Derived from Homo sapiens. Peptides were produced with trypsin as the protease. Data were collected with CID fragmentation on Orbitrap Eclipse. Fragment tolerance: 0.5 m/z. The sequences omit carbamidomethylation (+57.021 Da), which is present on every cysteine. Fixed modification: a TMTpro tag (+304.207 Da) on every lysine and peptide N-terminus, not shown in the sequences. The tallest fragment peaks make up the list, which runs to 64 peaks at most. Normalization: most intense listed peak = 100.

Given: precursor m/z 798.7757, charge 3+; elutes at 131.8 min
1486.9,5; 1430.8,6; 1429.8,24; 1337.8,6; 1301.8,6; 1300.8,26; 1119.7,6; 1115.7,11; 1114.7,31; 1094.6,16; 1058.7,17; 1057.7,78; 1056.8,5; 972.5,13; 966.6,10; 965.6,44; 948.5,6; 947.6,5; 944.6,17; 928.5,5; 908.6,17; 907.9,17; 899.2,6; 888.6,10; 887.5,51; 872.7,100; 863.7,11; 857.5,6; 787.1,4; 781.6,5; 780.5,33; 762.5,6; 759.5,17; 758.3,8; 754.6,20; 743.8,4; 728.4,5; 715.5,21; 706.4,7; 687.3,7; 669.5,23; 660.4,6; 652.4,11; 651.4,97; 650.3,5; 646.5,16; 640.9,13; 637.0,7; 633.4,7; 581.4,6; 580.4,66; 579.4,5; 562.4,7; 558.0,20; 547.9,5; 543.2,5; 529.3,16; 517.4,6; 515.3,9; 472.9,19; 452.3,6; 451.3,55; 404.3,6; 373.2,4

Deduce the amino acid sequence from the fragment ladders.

The precursor appears at m/z 798.7757 with charge 3+; its neutral mass is 2393.305 Da.

y series from the C-terminal end, starting value H2O + H+ (19.018):
y1 451.3: +432.3 = K(+304.21)
y2 580.4: +129.1 = E
y3 651.4: +71.0 = A
y4 780.5: +129.1 = E
y5 908.6: +128.1 = Q
y6 965.6: +57.0 = G
y7 1094.6: +129.0 = E
y9 1337.8: +243.2 = a mass that would fit D + Q, or E + N, or G + W, or R + S
From the last y ion to the whole peptide (MH+): 1056.5 = residues left unassigned

b ions: N-terminus first, starting mass one proton (1.007):
b1 404.3: +403.3 = V with the terminal +304.21
b2 517.4: +113.1 = L/I
b3 646.5: +129.1 = E
b4 759.5: +113.0 = L/I
b5 887.5: +128.0 = Q
b6 944.6: +57.1 = G
b7 1057.7: +113.1 = L/I
b8 1114.7: +57.0 = G
b9 1300.8: +186.1 = W
b10 1429.8: +129.0 = E
b11 1486.9: +57.1 = G

The peptide that matches is VLELQGLGWEGQEAEK, with a calculated mass of 2393.309 Da. These steps cannot tell L from I.

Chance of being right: 99%
Peak identities: 404.3 is b1, 451.3 is y1, 452.3 is y1 isotope, 472.9 is b6++, 517.4 is b2, 529.3 is b7++, 547.9 is y7++, 558.0 is b8++, 562.4 is y2-H2O, 580.4 is y2, 581.4 is y2 isotope, 633.4 is y3-H2O, 640.9 is y8++, 646.5 is b3, 651.4 is y3, 652.4 is y3 isotope, 660.4 is y9-H2O++, 669.5 is y9++, 706.4 is b10-H2O++, 715.5 is b10++, 754.6 is y11++, 759.5 is b4, 762.5 is y4-H2O, 780.5 is y4, 781.6 is y4 isotope, 863.7 is b13-H2O++, 872.7 is b13++, 887.5 is b5, 888.6 is b5 isotope, 907.9 is b14++, 908.6 is y5, 944.6 is b6, 947.6 is y6-H2O, 948.5 is y6-NH3, 965.6 is y6, 966.6 is y6 isotope, 972.5 is b15++, 1057.7 is b7, 1058.7 is b7 isotope, 1094.6 is y7, 1114.7 is b8, 1115.7 is b8 isotope, 1300.8 is b9, 1301.8 is b9 isotope, 1337.8 is y9, 1429.8 is b10, 1430.8 is b10 isotope, 1486.9 is b11